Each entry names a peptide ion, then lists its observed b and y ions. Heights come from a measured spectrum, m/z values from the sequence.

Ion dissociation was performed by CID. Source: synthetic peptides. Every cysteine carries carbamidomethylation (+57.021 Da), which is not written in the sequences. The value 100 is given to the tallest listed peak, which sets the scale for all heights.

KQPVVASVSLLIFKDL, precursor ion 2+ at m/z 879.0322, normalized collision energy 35
1. 257.161[1.0] (b2)
2. 375.224[6.0] (y3)
3. 453.282[3.0] (b4)
4. 505.306[1.0] (b10^2+)
5. 522.292[14.0] (y4)
6. 524.326[1.0] (y9^2+)
7. 552.350[4.0] (b5)
8. 561.848[3.0] (b11^2+)
9. 618.390[4.0] (b12^2+)
10. 623.388[3.0] (b6)
11. 635.376[10.0] (y5)
12. 652.895[2.0] (y12^2+)
13. 691.924[12.0] (b13^2+)
14. 702.429[2.0] (y13^2+)
15. 710.420[2.0] (b7)
16. 748.460[66.0] (y6)
17. 750.955[5.0] (y14^2+)
18. 809.488[7.0] (b8)
19. 813.485[100.0] (b15^2+)
20. 814.985[40.0] (y15^2+)
21. 861.544[19.0] (y7)
22. 896.520[2.0] (b9)
23. 948.576[8.0] (y8)
24. 1009.604[5.0] (b10)
25. 1047.645[3.0] (y9)
26. 1122.688[12.0] (b11)
27. 1134.677[9.0] (y10)
28. 1205.714[11.0] (y11)
29. 1235.772[24.0] (b12)
30. 1304.782[6.0] (y12)
31. 1382.841[12.0] (b13)
32. 1403.851[3.0] (y13)
33. 1500.904[40.0] (y14)
34. 1628.962[1.0] (y15)

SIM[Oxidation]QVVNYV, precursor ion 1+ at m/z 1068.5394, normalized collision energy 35
1. 476.217[3.0] (b4)
2. 494.261[1.0] (y4)
3. 575.286[15.0] (b5)
4. 593.329[1.0] (y5)
5. 674.354[16.0] (b6)
6. 721.388[2.0] (y6)
7. 788.397[11.0] (b7)
8. 868.423[5.0] (y7)
9. 951.460[100.0] (b8)

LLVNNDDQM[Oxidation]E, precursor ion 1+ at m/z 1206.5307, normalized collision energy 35
1. 423.154[17.0] (y3)
2. 538.181[17.0] (y4)
3. 554.330[18.0] (b5)
4. 653.208[22.0] (y5)
5. 669.357[32.0] (b6)
6. 767.251[93.0] (y6)
7. 784.384[65.0] (b7)
8. 881.294[90.0] (y7)
9. 912.442[62.0] (b8)
10. 980.363[100.0] (y8)
11. 1059.478[43.0] (b9)
12. 1093.447[18.0] (y9)